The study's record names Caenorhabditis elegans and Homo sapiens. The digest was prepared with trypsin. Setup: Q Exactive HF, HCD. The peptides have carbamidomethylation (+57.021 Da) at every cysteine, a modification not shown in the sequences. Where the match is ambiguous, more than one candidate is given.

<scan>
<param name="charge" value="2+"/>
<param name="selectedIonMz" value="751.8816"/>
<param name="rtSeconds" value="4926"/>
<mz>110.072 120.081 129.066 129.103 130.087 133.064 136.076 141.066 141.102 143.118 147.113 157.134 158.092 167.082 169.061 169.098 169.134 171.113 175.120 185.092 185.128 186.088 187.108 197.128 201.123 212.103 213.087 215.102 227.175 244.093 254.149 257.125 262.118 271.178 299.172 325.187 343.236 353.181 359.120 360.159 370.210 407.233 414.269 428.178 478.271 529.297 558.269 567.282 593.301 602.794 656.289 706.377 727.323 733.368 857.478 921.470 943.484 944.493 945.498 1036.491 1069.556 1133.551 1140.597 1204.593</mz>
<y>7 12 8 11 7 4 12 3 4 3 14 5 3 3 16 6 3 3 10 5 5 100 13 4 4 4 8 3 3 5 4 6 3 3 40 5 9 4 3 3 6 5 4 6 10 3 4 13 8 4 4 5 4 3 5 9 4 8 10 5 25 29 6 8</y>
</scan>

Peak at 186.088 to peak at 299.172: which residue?
The residue mass of leucine or isoleucine (L/I) is 113.084, which matches the gap of 113.084.

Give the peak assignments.
y1 +K	147.113
y3 +M[+15.9949]I	407.233
y4 +A	478.271
y5 +D	593.301
y6 +I	706.377
y8 +SQ	921.470
y9 +D	1036.491
y10 +P	1133.551
y10^2	567.282
y11 +A	1204.593
y11^2	602.794
b2 +GQ	186.088
b3 +I	299.172
b4 +A	370.210
y1-H2O	129.103
y1-NH3	130.087
y3-CH4SO	343.236
y4-CH4SO	414.269
y5-CH4SO	529.297
y8-CH4SO	857.478
y10-CH4SO	1069.556
y10-H2O^2	558.269
y11-CH4SO	1140.597
b2-NH3	169.061
b4-NH3	353.181
a2	158.092
a3	271.178
internal-AP-CO	141.102
internal-IA-CO	157.134
internal-AP	169.098
internal-PD-CO	185.092
internal-IA	185.128
internal-PD	213.087
internal-PDSQ	428.178
internal-PDSQID	656.289

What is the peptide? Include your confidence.
GQIAPDSQIDAM[+15.9949]IK, probability 99%